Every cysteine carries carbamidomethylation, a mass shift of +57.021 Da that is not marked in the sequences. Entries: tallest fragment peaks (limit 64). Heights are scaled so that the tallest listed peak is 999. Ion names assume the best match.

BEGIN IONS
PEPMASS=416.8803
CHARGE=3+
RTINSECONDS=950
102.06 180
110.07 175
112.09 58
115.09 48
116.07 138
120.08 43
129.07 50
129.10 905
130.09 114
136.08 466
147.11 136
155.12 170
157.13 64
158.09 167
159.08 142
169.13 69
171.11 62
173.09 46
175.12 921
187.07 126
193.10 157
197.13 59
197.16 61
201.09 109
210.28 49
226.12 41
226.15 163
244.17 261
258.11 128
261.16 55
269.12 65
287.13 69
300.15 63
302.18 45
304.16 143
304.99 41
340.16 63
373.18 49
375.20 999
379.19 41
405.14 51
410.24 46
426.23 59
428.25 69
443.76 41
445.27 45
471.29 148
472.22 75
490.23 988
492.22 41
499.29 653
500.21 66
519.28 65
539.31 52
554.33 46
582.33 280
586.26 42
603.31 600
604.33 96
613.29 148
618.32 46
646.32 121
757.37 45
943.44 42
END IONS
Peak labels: y_1 +R at 175.12, y_2 +E at 304.16, y_3 +A at 375.20, y_4 +D at 490.23, y_5 +I at 603.31, b_4 at 428.25, b_5 +A at 499.29, b_6 +M[Oxidation] at 646.32, y_1-NH3 at 158.09, y_2-NH3 at 287.13, b_4-H2O at 410.24, b_6-CH4SO at 582.33, a_5 at 471.29, internal GE-CO at 159.08, internal LG at 171.11, internal EA-CO at 173.09, internal GE at 187.07, internal EA at 201.09, internal GEA at 258.11, internal LGE at 300.15, internal GEAM[Oxidation] at 405.14, immonium E at 102.06, immonium R-NH3 at 112.09
Assignment: KLGEAM[Oxidation]IDAER
Estimated confidence: almost certain, 99%
Could also be: -
Theoretical neutral mass: 1247.6180 Da | Precursor error: +0.9 ppm | Share of listed intensity explained: 58% | Bond coverage: 7 of 10 | Taxon: Phaeodactylum tricornutum | Neutral mass: 1247.619 Da | Order not fixed by the main ion series: K1-E4

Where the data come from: The specimen is from Phaeodactylum tricornutum. The proteins were cleaved with trypsin. Precursors were fragmented using HCD; instrument: Q Exactive HF.